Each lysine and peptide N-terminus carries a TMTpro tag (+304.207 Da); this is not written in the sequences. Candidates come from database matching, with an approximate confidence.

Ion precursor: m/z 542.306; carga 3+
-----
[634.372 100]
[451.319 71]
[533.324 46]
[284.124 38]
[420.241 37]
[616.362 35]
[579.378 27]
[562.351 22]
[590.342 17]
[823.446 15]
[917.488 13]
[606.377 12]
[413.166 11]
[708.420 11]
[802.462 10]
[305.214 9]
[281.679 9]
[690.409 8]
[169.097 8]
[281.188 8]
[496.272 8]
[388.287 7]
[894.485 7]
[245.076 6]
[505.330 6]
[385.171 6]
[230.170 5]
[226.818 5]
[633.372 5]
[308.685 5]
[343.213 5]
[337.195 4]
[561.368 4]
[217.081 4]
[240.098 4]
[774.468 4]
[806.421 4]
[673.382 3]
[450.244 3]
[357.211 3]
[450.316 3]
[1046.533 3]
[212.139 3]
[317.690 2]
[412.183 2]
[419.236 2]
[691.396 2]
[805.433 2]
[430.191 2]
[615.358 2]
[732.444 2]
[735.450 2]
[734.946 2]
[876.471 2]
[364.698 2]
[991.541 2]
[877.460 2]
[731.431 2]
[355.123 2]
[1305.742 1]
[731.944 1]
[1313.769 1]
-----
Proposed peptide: DLTPADEQK - almost certain
Modifications: only the fixed ones | Calculated monoisotopic mass: 1623.8965 Da | Explained intensity: 84% | Bond coverage: 8 of 8 | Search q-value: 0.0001 | Protein: Dys protein (dys, Q6MKN9) | Organism: Bdellovibrio bacteriovorus | Order taken from the database: none
Peak assignments: 169.10 [PA internal] | 217.08 [DE-CO internal] | 245.08 [DE internal] | 281.68 [y2-NH3^2+] | 284.12 [PAD internal] | 305.21 [cleaved tag] | 385.17 [TPAD internal] | 413.17 [PADE internal] | 420.24 [b1] | 451.32 [y1] | 496.27 [y6^2+] | 505.33 [a2] | 533.32 [b2] | 561.37 [y2-H2O] | 562.35 [y2-NH3] | 579.38 [y2] | 606.38 [a3] | 616.36 [b3-H2O] | 634.37 [b3] | 690.41 [y3-H2O] | 691.40 [y3-NH3] | 708.42 [y3] | 731.43 [b4] | 774.47 [a5] | 802.46 [b5] | 805.43 [y4-H2O] | 806.42 [y4-NH3] | 823.45 [y4] | 876.47 [y5-H2O] | 877.46 [y5-NH3] | 894.49 [y5] | 917.49 [b6] | 991.54 [y6] | 1046.53 [b7]

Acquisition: The sample was sourced from Bdellovibrio bacteriovorus HD100. Sample conditions: strain: HD100 and K-12 MG1655; material: cell pellet; genotype: wild type; medium: Ca/HEPES buffer. Protease: trypsin. These spectra were measured on Orbitrap Fusion Lumos.